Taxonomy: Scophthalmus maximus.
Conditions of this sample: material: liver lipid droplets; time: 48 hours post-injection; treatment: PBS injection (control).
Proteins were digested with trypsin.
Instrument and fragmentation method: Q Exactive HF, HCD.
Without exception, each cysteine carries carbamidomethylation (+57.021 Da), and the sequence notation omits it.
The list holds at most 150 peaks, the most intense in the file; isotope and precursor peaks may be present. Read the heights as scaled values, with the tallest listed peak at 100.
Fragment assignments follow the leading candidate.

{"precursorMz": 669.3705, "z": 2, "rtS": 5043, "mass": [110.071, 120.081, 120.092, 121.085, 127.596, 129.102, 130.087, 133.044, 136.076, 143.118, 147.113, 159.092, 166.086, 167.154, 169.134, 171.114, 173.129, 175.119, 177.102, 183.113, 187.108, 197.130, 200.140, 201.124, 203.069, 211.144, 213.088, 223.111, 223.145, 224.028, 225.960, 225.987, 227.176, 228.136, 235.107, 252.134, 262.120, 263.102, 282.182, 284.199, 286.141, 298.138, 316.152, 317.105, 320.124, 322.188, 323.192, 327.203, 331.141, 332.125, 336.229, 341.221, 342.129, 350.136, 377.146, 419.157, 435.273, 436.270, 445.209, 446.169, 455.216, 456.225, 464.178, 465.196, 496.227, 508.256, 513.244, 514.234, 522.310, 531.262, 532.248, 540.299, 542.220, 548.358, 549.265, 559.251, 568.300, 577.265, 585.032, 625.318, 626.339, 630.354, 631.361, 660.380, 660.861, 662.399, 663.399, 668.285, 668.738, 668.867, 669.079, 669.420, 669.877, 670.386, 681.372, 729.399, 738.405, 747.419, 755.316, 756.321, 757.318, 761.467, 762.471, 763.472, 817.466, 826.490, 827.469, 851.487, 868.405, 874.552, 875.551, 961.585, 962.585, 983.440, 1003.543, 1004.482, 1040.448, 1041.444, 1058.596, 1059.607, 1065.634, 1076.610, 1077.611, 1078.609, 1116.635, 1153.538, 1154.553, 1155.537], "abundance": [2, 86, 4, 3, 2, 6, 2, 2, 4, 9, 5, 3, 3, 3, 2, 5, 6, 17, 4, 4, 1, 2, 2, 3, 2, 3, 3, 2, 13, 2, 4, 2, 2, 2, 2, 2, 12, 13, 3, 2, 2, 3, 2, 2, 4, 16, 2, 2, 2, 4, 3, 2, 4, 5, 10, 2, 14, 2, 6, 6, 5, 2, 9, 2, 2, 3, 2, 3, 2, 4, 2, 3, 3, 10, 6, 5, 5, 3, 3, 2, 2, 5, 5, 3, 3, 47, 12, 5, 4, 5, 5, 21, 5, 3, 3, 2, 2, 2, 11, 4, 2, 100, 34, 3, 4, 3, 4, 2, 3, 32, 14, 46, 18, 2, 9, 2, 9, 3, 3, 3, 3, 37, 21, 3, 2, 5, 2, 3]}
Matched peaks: {"120.081": "immonium F", "121.085": "immonium F M+1", "173.129": "internal SI-CO", "175.119": "y1", "183.113": "internal SI-H2O", "200.140": "internal NL-CO", "201.124": "internal SI", "203.069": "internal DS", "227.176": "internal LI", "228.136": "internal NL", "235.107": "internal FD-CO", "262.120": "b3", "263.102": "internal FD", "298.138": "internal DSI-H2O", "316.152": "internal DSI", "320.124": "internal GFD", "322.188": "y2", "323.192": "y2 M+1", "327.203": "internal IVN", "332.125": "internal FDS-H2O", "341.221": "internal NLI", "350.136": "internal FDS", "377.146": "b4", "435.273": "y3", "446.169": "b5-H2O", "464.178": "b5", "548.358": "y4", "549.265": "a6", "559.251": "b6-H2O", "577.265": "b6", "662.399": "y5", "663.399": "y5 M+1", "761.467": "y6", "762.471": "y6 M+1", "763.472": "y6 M+2", "874.552": "y7", "875.551": "y7 M+1", "961.585": "y8", "962.585": "y8 M+1", "1058.596": "y9-H2O", "1059.607": "y9-H2O M+1", "1076.610": "y9", "1077.611": "y9 M+1", "1078.609": "y9 M+2"}
Assignment: GGFDSIVNLIFR (90%)
PTMs: none | Elemental formula: C62H96N16O17 | Calculated monoisotopic mass: 1336.7139 Da | Precursor error: +9.3 ppm | Explained intensity: 67% | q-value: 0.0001 | Precursor neutral mass: 1336.726 Da | Stretches of unproven order: G1-F3
Likely interfering peptide: GLLPDELILGDLSCFADR [z=3] - b2 171.114, b3 284.199, b6 625.318, y5 668.285, b7 738.405, y6 755.316, b8 851.487, y7 868.405, y9 1040.448, y10 1153.538